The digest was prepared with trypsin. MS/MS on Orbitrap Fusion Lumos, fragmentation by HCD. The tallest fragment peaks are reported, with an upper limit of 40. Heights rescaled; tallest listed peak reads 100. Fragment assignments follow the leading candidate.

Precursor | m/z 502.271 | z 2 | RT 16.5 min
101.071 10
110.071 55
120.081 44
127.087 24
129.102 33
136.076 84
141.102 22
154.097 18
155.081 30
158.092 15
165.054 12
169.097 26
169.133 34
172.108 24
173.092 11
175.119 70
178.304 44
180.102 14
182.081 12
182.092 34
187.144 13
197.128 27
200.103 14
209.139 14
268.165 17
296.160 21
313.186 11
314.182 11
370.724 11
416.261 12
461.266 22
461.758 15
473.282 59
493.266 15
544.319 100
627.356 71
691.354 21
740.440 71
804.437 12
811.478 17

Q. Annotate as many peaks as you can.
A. 101.071 is a1 | 158.092 is y1-NH3 | 172.108 is a2 | 175.119 is y1 | 182.092 is b2-H2O | 200.103 is b2 | 296.160 is b3-NH3 | 313.186 is b3 | 416.261 is y4 | 473.282 is y5 | 493.266 is precursor-H2O++ | 544.319 is y6 | 627.356 is y7-CH4SO | 691.354 is y7 | 740.440 is y8-CH4SO | 804.437 is y8 | 811.478 is y9-CH4SO

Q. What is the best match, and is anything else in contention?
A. QALM(ox)AGGLAR
Match probability: 99%

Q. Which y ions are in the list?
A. y1, y4, y5, y6, y7 and y8.